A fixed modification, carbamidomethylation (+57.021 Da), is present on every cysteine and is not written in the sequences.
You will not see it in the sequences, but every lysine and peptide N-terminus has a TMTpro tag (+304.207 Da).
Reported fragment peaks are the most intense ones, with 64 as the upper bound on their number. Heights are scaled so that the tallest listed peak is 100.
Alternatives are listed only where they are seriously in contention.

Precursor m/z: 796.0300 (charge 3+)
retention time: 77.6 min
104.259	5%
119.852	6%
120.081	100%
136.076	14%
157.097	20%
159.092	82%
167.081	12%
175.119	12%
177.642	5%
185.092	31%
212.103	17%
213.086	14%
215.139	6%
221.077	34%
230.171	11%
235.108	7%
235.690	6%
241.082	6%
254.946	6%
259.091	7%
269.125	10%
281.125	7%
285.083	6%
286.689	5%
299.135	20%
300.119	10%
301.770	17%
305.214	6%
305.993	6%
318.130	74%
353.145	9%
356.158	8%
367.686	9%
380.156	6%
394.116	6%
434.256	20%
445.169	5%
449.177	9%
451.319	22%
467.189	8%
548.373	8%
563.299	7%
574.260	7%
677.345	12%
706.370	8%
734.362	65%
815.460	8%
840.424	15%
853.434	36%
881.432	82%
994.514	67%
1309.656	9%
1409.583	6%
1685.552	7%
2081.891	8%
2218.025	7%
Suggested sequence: EENGFLWEEGPNSFQPSD
Certainty: 99%
Not ruled out: none found
PTMs: only the fixed ones
Elemental formula: C100[13C]7H149N23[15N]2O37
Intensity explained: 76%
Cleavages seen: 9 of 17
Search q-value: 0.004
Order not fixed by the main ion series: W7-E8, E9-Q15, S17-D18
Peaks accounted for: imm(F) at 120.081 | internal-PS-CO at 157.097 | imm(W) at 159.092 | internal-PS-H2O at 167.081 | internal-PS at 185.092 | internal-PN at 212.103 | y2 at 221.077 | internal-SF at 235.108 | internal-EE-H2O at 241.082 | internal-EE at 259.091 | internal-GPN at 269.125 | internal-PNS-H2O at 281.125 | internal-PNS at 299.135 | y3-H2O at 300.119 | whole tag at 305.214 | y3 at 318.130 | internal-GPNS at 356.158 | b1 at 434.256 | internal-WEE at 445.169 | b2 at 563.299 | internal-PNSFQ at 574.260 | b3 at 677.345 | a4 at 706.370 | b4 at 734.362 | a5 at 853.434 | b5 at 881.432 | b6 at 994.514 | b8 at 1309.656

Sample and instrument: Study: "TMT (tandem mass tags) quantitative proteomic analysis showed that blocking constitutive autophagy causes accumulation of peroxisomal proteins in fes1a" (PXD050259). Sample species: Arabidopsis thaliana. Sample details: material: seedlings; medium: MS solid medium. Peptides were generated by digestion with trypsin. MS/MS on Q Exactive HF, fragmentation by HCD.